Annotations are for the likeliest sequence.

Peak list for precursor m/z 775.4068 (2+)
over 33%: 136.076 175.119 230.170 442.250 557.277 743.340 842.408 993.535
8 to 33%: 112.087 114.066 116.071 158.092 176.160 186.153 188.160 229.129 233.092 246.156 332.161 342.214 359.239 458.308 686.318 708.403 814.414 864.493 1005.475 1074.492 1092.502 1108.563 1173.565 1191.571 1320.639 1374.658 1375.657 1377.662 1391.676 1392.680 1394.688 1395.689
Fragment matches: 230.17 [whole tag], 557.28 [b3], 175.12 [y1], 442.25 [b2], 842.41 [b6], 136.08 [imm(Y)], 993.54 [y9], 743.34 [b5], 864.49 [y8], 1108.56 [y10], 1074.49 [b8-18], 158.09 [y1-17], 1092.50 [b8], 1005.48 [b7], 229.13 [y2-17], 814.41 [a6], 686.32 [b4], 708.40 [y6], 1191.57 [b9], 112.09 [imm(R-17)], 342.21 [y3-17], 359.24 [y3], 458.31 [y4], 246.16 [y2], 1173.57 [b9-18]
Leading candidate: (tmt)-PDDEGVYSVIAR
Confidence in the match: firm
Other possibilities: none close
Modifications: a TMT 6/10/11-plex tag on the N-terminus
Cleavages seen: 10 of 11
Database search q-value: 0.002
Observed mass: 1548.799 Da

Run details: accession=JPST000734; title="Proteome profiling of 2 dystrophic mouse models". organism=Mus musculus. The sample: strain: C57BL/6 background; material: tibialis anterior muscle; health: mixed: healthy and Duchenne muscular dystrophy models; time: 16 weeks of age; multiplexed genotypes: wild type, mdx, mdx52 (3 mice each); fraction: IEF fraction 11. The protein sample was treated with trypsin for digestion. The instrument in this experiment was Q Exactive; ions were fragmented by HCD.